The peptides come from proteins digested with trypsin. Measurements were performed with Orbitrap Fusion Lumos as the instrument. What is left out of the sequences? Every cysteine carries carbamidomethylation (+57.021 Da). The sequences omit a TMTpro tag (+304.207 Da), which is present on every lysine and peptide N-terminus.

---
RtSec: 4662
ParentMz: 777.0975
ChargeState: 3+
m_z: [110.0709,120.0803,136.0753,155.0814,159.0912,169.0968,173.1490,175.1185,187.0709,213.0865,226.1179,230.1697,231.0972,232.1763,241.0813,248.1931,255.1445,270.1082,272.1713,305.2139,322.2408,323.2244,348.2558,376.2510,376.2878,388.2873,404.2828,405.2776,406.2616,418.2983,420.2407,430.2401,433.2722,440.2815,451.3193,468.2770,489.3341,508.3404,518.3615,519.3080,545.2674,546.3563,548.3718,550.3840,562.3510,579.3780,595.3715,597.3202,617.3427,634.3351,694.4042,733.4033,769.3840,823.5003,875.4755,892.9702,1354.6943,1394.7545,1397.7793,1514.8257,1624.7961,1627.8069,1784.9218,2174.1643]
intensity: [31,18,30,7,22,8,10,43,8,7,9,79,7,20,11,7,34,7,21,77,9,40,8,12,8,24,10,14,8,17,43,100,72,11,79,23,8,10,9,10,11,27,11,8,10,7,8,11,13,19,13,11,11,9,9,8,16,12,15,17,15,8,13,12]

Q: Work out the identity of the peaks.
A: 175.1185: y1, 272.1713: y2, 430.2401: y4, 545.2674: y5, 1514.8257: y10, 433.2722: b1, 546.3563: b2, 255.1445: y2-NH3, 405.2776: a1, 518.3615: a2, 270.1082: PGD internal, 823.5003: KYQV internal, 120.0803: imm. F, 136.0753: imm. Y, 305.2139: cleaved tag

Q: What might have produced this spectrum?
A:
1. QIPGDKYQVFDSAPR, 99%

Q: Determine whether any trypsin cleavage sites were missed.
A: The number of missed sites is 1: after K6.

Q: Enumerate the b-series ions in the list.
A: b1 and b2.